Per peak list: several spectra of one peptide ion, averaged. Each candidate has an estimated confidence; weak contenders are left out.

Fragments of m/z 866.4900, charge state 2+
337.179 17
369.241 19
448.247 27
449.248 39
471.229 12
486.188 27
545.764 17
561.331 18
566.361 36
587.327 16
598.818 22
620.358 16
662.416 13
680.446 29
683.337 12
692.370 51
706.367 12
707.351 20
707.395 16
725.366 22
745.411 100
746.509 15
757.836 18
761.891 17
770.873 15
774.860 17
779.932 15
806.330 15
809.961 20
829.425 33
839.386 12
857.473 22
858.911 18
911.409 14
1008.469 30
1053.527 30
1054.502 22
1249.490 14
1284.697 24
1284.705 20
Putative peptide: NKPIILSHHMLPGFK (0.99)
Mods: none; Formula: C81H130N22O18S; Calculated mass: 1730.9654 Da; Matched intensity: 35%; Cleavages seen: 6 of 14; Order taken from the database: N1-K2, P3-I5, L6-H8, P12-K15
Annotation: 448.247 -> y4, 561.331 -> y5, 566.361 -> b5, 662.416 -> b6-NH3, 692.370 -> y6, 745.411 -> y13²⁺, 829.425 -> y7, 857.473 -> precursor-H2O²⁺, 1284.705 -> b11

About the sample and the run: Sample origin: Zea mays. Which fragmentation method? CID.